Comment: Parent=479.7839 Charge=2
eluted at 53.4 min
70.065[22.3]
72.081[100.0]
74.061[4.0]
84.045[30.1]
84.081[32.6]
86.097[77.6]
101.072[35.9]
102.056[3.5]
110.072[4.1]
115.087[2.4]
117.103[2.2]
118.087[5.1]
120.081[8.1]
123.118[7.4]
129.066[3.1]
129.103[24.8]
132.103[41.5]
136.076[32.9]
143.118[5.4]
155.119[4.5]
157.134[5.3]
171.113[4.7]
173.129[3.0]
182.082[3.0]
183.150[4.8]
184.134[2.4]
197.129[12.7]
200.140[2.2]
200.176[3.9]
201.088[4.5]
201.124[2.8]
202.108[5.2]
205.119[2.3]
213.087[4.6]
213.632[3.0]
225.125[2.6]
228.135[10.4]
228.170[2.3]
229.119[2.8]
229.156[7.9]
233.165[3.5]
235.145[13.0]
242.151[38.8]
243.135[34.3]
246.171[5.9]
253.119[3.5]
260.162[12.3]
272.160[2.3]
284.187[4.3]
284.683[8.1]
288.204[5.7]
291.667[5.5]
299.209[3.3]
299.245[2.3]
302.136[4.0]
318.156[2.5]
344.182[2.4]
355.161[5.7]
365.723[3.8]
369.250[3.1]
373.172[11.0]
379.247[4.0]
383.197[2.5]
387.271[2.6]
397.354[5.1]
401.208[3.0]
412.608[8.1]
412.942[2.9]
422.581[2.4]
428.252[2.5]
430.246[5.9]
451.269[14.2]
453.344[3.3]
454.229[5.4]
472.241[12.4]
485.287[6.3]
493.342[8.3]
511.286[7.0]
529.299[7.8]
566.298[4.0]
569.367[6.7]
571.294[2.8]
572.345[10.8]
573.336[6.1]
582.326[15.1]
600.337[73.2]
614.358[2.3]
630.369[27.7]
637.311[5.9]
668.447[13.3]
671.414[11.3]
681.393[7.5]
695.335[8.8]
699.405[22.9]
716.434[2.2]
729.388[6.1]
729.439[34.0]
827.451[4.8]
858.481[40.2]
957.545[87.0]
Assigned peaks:
m/z 132.103: y1 +L
m/z 260.162: y2 +Q
m/z 228.170: b2 +KV
m/z 299.209: b3 +A
m/z 428.252: b4 +E
m/z 529.299: b5 +T
m/z 600.337: b6 +A
m/z 699.405: b7 +V
m/z 242.151: y2-H2O
m/z 243.135: y2-NH3
m/z 511.286: b5-H2O
m/z 582.326: b6-H2O
m/z 291.667: b6-H2O++
m/z 681.393: b7-H2O
m/z 200.176: a2
m/z 572.345: a6
m/z 671.414: a7
m/z 272.160: int. TAV
m/z 302.136: int. AET
m/z 373.172: int. AETA
m/z 72.081: immonium V
m/z 74.061: immonium T
m/z 84.045: immonium E-H2O
m/z 84.081: immonium K-NH3
m/z 86.097: immonium L/I
m/z 101.072: immonium Q
m/z 102.056: immonium E
Candidate: KVAETAVQL
Assignment confidence: confident
Not ruled out: none in contention
Modified residues: none | Calculated mass: 957.5495 Da | Share of listed intensity explained: 50% | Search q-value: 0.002 | Source protein: Eukaryotic peptide chain release factor subunit 1 (ETF1, P62495) | Protein's organism: Homo sapiens | Measured neutral mass: 957.553 Da | Residues the ladder does not order: K1-V2

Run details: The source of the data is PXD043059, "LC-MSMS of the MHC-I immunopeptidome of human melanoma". Organism: Homo sapiens. Peptides analyzed as is, no protease digest. What were the spectra measured on? orbitrap.